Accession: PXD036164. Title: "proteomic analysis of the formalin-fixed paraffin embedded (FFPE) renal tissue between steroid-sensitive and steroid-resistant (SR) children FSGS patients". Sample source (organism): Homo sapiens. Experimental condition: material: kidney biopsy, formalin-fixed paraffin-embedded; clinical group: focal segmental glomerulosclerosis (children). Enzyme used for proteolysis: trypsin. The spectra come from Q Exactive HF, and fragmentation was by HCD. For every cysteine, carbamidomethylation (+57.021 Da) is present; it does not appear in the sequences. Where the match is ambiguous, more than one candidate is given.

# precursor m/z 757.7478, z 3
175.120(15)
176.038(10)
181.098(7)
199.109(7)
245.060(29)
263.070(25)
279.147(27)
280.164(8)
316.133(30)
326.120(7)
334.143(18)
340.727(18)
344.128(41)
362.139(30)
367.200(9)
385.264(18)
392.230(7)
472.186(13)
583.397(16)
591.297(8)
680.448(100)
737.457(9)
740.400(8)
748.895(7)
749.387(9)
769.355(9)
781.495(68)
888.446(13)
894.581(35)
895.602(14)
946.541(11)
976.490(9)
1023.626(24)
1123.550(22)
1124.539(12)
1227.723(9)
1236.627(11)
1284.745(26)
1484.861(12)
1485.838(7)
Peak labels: 175.12 is y(1)+; 583.40 is y(5)+; 680.45 is y(6)+; 340.73 is y(6)++; 781.50 is y(7)+; 894.58 is y(8)+; 1023.63 is y(9)+; 1227.72 is y(11)+; 1284.75 is y(12)+; 1484.86 is y(14)+; 176.04 is b(1)+; 263.07 is b(2)+; 362.14 is b(3)+; 946.54 is y(18)-H2O++; 245.06 is b(2)-H2O+; 344.13 is b(3)-H2O+; 472.19 is b(4)-H2O+; 769.36 is b(7)-H2O+; 334.14 is a(3)+; 181.10 is int(PT-H2O); 199.11 is int(PT)
Proposed peptide: (fo)-M(ox)SVQPTVSLGGFEITPPVVLR
Match confidence: fairly high
Mods: formylation on the N-terminus and oxidation on M1; Elemental formula: C102H167N25O31S; Share of listed intensity explained: 69%; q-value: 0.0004; Neutral mass: 2270.222 Da; Stretches of unproven order: Q4-V7, S8-L9, G11-F12, P17-L20